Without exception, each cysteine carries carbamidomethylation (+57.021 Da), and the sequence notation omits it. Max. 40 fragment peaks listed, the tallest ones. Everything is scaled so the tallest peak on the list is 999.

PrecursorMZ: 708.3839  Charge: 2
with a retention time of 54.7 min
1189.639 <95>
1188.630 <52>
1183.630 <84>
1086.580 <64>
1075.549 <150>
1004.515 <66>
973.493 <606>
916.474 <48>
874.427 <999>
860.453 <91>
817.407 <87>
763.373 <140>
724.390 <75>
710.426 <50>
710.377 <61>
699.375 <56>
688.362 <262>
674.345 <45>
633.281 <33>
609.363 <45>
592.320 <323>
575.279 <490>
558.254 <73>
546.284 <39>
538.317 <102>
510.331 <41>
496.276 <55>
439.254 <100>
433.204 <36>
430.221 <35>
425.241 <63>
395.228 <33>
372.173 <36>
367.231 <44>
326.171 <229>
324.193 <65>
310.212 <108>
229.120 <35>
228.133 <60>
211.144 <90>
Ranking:
  QVLAQIWSLSDR, probable
PTMs: none
Monoisotopic mass: 1414.7569 Da
Matched intensity: 13%
Cleavages seen: 4 of 11
Ion assignments: 1075.549: y9; 763.373: y6; 1004.515: y8; 324.193: b3-17; 228.133: b2; 699.375: precursor-18(2+); 1188.630: y10; 430.221: y7-17(2+); 395.228: b4-17

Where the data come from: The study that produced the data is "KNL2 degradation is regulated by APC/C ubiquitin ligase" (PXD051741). The sample under study is from Arabidopsis thaliana. Sample details: extract: IgG bead affinity purification, in-gel tryptic digest. The proteins had been digested by trypsin. The instrument used was maXis.